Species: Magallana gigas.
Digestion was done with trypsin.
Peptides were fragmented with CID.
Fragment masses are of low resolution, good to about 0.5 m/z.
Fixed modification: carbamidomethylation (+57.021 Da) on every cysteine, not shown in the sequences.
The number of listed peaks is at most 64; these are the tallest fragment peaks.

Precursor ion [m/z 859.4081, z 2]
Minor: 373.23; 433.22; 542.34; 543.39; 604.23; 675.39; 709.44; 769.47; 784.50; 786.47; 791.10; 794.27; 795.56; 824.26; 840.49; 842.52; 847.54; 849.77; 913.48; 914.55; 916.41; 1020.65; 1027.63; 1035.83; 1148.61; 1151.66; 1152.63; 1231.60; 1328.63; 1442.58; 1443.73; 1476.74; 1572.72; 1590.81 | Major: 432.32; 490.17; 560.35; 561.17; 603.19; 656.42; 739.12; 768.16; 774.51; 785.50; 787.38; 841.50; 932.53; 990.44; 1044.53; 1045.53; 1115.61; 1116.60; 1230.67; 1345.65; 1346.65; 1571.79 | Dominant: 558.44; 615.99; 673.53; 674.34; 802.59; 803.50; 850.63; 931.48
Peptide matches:
* [Acetyl]-AGAMDDALEELQREK [0.99]
Molecular formula: C70H116N20O28S | Calculated monoisotopic mass: 1716.7989 Da | Error: +1.6 ppm | Intensity explained: 74% | Bond coverage: 12 of 14 | Taxon: Magallana gigas | Order not shown by the fragments: A1-G2, E10-L11
Peak labels: y3 = 432.32, y4 = 560.35, y6 = 802.59, y7 = 931.48, y8 = 1044.53, y9 = 1115.61, y9++ = 558.44, y10 = 1230.67, y10++ = 615.99, y11 = 1345.65, y12 = 1476.74, y12++ = 739.12, y13++ = 774.51, b4 = 373.23, b6 = 603.19, b8 = 787.38, b9 = 916.41, b13 = 1442.58, b14 = 1571.79, y4-H2O = 542.34, y5-NH3 = 656.42, y6-H2O = 784.50, y6-NH3 = 785.50, y7-H2O = 913.48, y7-NH3 = 914.55, y8-NH3 = 1027.63, y11-NH3 = 1328.63, y5 or y11++ = 673.53, precursor-H2O++ = 850.63, b6 13C = 604.23, y6-NH3 13C = 786.47, y6 13C = 803.50, y7 13C = 932.53, y9 13C = 1116.60, y10 13C = 1231.60, y11 13C = 1346.65, b13 13C = 1443.73, b14 13C = 1572.72